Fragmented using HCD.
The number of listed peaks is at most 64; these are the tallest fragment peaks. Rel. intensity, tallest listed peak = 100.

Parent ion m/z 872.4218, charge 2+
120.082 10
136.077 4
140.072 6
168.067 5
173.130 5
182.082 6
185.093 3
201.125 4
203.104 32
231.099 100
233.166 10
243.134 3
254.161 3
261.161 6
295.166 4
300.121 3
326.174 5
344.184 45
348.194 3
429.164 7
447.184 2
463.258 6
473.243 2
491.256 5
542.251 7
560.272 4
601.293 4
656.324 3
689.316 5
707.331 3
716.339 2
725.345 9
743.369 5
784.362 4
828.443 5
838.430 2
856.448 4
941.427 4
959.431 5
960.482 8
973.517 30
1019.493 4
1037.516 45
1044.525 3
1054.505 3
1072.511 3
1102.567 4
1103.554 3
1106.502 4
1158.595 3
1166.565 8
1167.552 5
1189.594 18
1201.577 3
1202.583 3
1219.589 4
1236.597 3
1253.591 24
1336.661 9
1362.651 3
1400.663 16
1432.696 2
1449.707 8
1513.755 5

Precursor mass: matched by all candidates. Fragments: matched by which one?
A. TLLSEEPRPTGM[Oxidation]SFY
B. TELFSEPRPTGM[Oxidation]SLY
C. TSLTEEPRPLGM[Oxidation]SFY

B = TELFSEPRPTGM[Oxidation]SLY.

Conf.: high, 99%
Annotated peaks:
182.082,y1
295.166,y2
784.362,y7
1037.516,y9
1166.565,y10
1253.591,y11
1400.663,y12
1513.755,y13
231.099,b2
344.184,b3
491.256,b4
707.331,b6
960.482,b8
1158.595,b10
1362.651,b12
725.345,b13++
973.517,y9-CH4SO
1019.493,y9-H2O
1102.567,y10-CH4SO
1189.594,y11-CH4SO
1336.661,y12-CH4SO
326.174,b3-H2O
473.243,b4-H2O
560.272,b5-H2O
689.316,b6-H2O
716.339,b13-H2O++
203.104,a2
463.258,a4
173.130,internal-SL-CO
201.125,internal-SL
233.166,internal-LF-CO
243.134,internal-EL
254.161,internal-PR
261.161,internal-LF
348.194,internal-LFS
656.324,internal-PRPTGM[Oxidation]
120.082,imm(F)
136.077,imm(Y)